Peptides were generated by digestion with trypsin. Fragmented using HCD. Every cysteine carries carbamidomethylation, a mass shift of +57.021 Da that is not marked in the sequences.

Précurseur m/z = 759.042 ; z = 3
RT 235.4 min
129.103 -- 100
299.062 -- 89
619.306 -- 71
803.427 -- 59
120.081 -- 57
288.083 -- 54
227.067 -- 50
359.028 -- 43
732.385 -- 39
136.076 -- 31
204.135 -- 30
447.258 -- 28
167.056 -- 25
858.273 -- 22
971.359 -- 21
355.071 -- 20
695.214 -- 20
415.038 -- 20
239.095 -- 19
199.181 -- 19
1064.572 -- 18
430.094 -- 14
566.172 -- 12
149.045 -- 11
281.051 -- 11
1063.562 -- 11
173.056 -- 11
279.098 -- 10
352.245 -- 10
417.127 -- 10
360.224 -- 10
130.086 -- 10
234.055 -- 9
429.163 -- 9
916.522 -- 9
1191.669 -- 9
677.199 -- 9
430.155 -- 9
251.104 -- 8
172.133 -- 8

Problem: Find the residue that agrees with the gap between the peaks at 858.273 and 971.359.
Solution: The spacing of 113.086 matches leucine or isoleucine (L/I), whose residue mass is 113.084.

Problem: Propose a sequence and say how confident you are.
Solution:
1. [Acetyl]-SDGDYDYLIKFLALGDSGVGK | 0.99

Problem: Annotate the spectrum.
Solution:
y1-18 129.103
y7 619.306
y9 803.427
F immonium 120.081
internal DGD 288.083
b2-18 227.067
y8 732.385
Y immonium 136.076
y2 204.135
y5 447.258
b7 858.273
b8 971.359
b6 695.214
y11 1063.562
internal DG 173.056
internal DY 279.098
b4 417.127
y4 360.224
y1-17 130.086
y10 916.522
y12 1191.669
b6-18 677.199
internal DY-28 251.104

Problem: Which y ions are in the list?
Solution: y2, y4, y5, y7, y8, y9, y10, y11 and y12.

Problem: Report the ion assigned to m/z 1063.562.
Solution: m/z 1063.562 = y11; the last 11 residues (FLALGDSGVGK), charge 1+.